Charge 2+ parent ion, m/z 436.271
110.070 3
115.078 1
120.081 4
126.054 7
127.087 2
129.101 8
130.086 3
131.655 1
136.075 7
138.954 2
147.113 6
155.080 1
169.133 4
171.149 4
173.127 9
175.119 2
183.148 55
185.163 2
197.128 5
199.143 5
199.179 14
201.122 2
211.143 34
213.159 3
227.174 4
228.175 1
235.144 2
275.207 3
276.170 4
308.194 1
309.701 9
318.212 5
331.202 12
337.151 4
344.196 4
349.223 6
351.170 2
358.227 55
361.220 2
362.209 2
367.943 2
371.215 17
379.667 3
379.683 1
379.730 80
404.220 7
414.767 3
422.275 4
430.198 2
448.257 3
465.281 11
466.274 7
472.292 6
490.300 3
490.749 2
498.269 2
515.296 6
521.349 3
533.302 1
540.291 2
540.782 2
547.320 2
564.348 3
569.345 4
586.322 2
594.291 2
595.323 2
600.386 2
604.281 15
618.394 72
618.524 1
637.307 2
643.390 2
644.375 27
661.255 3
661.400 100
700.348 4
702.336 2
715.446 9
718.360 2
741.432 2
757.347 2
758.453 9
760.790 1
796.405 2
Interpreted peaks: 120.08 F immonium, 129.10 y1-H2O, 130.09 y1-NH3, 147.11 y1, 169.13 internal-PV-CO, 183.15 a2, 197.13 internal-PV, 211.14 b2, 308.19 b3, 318.21 y2, 331.20 y5++, 344.20 internal-PVF, 371.22 y6-NH3++, 379.73 y6++, 448.26 y3-NH3, 465.28 y3, 515.30 internal-PVFK(carb), 547.32 y4-NH3, 564.35 y4, 644.38 y5-NH3, 661.40 y5, 741.43 y6-NH3, 758.45 y6
Top candidate: LPPVFK(carb)K
Confidence: highly likely
Molecular formula: C43H70N10O9
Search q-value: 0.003
Source protein: 3-ketoacyl-CoA thiolase, mitochondrial (ACAA2, P42765)
Position in protein: 235-241
Stretches of unproven order: none

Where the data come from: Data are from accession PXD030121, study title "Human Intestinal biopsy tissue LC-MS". Species sampled: Homo sapiens. Digested with trypsin. The measurements used Orbitrap Exploris 480 as the mass spectrometer and HCD for fragmentation.